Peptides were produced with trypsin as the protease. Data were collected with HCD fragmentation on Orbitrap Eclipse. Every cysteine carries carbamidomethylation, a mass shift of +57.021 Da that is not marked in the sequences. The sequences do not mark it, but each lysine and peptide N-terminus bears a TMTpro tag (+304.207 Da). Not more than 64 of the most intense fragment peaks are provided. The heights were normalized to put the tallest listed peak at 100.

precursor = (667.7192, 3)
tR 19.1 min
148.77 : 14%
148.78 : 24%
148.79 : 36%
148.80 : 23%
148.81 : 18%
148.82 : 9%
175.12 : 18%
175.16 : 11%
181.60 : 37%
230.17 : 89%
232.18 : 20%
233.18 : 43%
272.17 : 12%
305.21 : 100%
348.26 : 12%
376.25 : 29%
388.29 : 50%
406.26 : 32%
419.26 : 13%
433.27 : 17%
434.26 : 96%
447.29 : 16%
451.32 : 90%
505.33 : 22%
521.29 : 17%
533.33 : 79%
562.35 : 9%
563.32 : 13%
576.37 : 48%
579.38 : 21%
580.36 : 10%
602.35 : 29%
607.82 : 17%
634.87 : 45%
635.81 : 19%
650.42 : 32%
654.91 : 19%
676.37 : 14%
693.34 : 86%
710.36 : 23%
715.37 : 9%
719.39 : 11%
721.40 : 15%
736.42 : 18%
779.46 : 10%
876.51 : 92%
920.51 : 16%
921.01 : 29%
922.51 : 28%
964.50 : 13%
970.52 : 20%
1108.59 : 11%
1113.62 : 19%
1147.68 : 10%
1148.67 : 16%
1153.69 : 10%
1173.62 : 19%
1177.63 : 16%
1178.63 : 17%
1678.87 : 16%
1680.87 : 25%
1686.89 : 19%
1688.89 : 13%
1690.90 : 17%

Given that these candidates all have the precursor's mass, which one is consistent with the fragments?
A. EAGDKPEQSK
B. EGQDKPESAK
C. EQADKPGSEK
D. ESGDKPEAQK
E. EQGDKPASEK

Best fit: D
In terms of matched b and y ions, the counts are 2 for A, 2 for B, 3 for C, 11 for D and 3 for E.

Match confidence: almost certain
Assignments: y1 451.32 | y2 579.38 | y3 650.42 | y4 779.46 | y5 876.51 | y6(2+) 654.91 | b1 434.26 | b2 521.29 | b4 693.34 | b5(2+) 563.32 | b7(2+) 676.37 | y2-17 562.35 | a1 406.26 | whole tag 305.21